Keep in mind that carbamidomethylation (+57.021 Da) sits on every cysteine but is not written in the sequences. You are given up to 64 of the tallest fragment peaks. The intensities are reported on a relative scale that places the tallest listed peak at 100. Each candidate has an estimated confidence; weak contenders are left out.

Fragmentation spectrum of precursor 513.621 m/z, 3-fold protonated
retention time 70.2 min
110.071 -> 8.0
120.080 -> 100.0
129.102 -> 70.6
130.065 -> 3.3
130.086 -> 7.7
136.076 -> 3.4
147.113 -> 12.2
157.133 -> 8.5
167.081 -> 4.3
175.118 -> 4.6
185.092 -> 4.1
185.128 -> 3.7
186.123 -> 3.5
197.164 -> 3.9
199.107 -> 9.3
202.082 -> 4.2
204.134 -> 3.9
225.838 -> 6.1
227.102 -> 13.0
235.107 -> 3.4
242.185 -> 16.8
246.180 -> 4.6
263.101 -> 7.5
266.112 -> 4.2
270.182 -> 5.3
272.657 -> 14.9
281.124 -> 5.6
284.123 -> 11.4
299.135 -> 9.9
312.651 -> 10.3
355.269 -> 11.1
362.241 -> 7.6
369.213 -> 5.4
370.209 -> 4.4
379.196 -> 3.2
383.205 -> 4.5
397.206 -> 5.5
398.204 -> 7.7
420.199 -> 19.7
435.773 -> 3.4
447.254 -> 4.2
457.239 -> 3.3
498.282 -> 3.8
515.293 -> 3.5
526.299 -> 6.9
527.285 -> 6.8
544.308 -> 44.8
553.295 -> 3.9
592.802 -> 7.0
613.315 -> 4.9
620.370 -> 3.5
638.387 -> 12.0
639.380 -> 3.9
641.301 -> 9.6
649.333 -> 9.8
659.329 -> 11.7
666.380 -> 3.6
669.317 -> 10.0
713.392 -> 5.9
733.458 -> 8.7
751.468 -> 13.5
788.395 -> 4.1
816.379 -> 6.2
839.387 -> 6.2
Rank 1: unknown

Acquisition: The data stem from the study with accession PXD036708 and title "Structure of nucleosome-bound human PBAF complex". Sample species: Homo sapiens. Sample conditions: strain: Expi293F; material: purified recombinant PBAF complex bound to acetylated nucleosome; treatment: DSS cross-linking with ADP-BeF3. The peptides result from digestion with trypsin. Setup: Q Exactive, HCD.